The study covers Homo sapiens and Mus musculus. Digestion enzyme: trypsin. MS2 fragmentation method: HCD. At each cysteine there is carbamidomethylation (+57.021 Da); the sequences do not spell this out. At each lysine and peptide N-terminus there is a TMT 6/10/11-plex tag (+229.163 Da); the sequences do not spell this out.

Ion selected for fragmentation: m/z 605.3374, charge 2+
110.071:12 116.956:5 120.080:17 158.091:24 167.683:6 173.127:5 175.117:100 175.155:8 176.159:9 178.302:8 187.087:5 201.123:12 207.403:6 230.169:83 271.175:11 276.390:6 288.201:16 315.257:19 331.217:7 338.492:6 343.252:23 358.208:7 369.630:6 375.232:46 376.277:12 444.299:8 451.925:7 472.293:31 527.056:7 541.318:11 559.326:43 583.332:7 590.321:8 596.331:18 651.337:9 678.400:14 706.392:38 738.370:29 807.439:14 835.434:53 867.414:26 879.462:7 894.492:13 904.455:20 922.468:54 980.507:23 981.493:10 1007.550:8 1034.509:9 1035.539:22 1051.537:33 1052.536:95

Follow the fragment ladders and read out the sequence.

At charge 2+, a precursor m/z of 605.3374 gives a neutral mass of 1208.660 Da.

From the C-terminus, the y series, with water plus one proton (19.018) as its origin:
y1 175.117: +156.099 = R
y2 288.201: +113.084 = L/I
y3 375.232: +87.031 = S
y5 651.337: +276.105 = a gap consistent with E + F
y6 738.370: +87.033 = S
y7 867.414: +129.044 = E
From: last y ion; to: whole peptide (MH+); difference: 342.25 = L/I with the terminal +229.16

The b series goes from the N-terminus, and its starting value is a proton (1.007):
b1 343.252: +342.245 = L/I with the terminal +229.16
b2 472.293: +129.041 = E
b3 559.326: +87.033 = S
b4 706.392: +147.066 = F
b5 835.434: +129.042 = E
b6 922.468: +87.034 = S
b7 1035.539: +113.071 = L/I
End of the b ladder to MH+ - H2O: 156.12 = R

Assigned peptide LESFESLR, theoretical mass 1208.660 Da. The ladders do not distinguish L from I.

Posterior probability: 0.99
Matched peaks:
ion	m/z
y1	175.117
y2	288.201
y3	375.232
y5	651.337
y6	738.370
y7	867.414
b1	343.252
b2	472.293
b3	559.326
b4	706.392
b5	835.434
b6	922.468
b7	1035.539
y1-NH3	158.091
y2-NH3	271.175
y3-NH3	358.208
b3-H2O	541.318
b6-H2O	904.455
a1	315.257
a2	444.299
a4	678.400
a5	807.439
a7	1007.550
p-H2O 2+	596.331
SL-CO internal	173.127
SL internal	201.123
imm F	120.080
whole tag	230.169